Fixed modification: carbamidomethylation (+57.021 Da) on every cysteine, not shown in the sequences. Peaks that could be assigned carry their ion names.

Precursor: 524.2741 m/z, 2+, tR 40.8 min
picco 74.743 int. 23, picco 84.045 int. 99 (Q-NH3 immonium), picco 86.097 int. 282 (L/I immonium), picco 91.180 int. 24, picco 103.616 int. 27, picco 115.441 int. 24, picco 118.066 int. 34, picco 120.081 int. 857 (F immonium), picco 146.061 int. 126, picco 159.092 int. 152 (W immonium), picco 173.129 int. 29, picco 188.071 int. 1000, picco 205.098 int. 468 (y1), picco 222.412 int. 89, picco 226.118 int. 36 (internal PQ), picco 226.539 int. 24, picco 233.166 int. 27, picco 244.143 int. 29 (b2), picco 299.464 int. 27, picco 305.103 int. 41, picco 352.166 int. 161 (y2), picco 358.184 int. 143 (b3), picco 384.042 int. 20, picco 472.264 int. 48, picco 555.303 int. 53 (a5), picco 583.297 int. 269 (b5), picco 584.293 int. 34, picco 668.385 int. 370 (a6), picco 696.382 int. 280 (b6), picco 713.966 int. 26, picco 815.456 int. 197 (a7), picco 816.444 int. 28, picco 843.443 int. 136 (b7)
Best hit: SRNPQLFW
Est. probability: 98%
Elemental formula: C49H70N14O12
Theoretical neutral mass: 1046.5298 Da
Intensity explained: 68%
Backbone bonds with an ion: 5 of 7
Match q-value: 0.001
Protein match: FAD-binding PCMH-type domain-containing protein (SMACR_07193, A0A8S8ZNW0)
Position in protein: 317-324
Observed mass: 1046.534 Da
Order taken from the database: S1-R2, P4-Q5

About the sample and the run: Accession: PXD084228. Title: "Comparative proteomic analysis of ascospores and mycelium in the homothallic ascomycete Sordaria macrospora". Biological source: Sordaria macrospora. Sample conditions: genotype: wild type; medium: SWG medium. enzyme=trypsin. Fragmentation by HCD; spectra measured on Q Exactive HF.